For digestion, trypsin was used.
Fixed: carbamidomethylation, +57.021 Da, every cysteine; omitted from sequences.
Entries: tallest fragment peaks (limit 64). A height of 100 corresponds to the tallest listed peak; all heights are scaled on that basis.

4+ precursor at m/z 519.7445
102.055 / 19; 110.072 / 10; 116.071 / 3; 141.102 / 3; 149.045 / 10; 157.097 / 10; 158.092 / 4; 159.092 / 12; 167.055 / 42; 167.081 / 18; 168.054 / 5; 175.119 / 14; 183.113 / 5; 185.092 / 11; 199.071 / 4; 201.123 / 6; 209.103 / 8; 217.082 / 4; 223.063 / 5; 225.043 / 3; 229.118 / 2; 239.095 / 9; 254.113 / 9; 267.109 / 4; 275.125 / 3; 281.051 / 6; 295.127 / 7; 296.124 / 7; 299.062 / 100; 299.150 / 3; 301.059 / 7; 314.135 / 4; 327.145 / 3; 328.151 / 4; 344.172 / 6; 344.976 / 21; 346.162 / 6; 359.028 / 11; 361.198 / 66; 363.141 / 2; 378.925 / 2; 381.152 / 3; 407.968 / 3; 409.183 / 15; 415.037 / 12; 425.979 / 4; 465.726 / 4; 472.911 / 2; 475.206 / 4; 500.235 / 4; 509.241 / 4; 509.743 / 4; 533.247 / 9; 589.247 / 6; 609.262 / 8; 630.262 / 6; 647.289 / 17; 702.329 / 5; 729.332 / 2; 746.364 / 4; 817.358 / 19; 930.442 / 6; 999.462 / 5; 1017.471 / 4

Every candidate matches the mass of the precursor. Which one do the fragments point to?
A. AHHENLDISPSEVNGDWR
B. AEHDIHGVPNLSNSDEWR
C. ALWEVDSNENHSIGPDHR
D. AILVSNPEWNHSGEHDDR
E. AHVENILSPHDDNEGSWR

A = AHHENLDISPSEVNGDWR. Matching b and y ions: 17 for A, 3 for B, 1 for C, 1 for D and 4 for E.

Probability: 0.99
Fragment matches: 102.06: imm(E); 110.07: imm(H); 158.09: y1-NH3; 159.09: imm(W); 175.12: y1; 209.10: b2; 295.13: b5++; 296.12: internal PSE-H2O; 314.14: internal PSE; 328.15: b3-H2O; 344.17: y2-NH3; 346.16: b3; 361.20: y2; 363.14: internal HEN-H2O; 381.15: internal HEN; 409.18: b7++; 465.73: b8++; 475.21: b4; 500.24: b9-H2O++; 509.24: b9++; 509.74: b9++ M+1; 533.25: y4; 589.25: b5; 630.26: y5-NH3; 647.29: y5; 702.33: b6; 729.33: y6-NH3; 746.36: y6; 817.36: b7; 930.44: b8; 999.46: b9-H2O; 1017.47: b9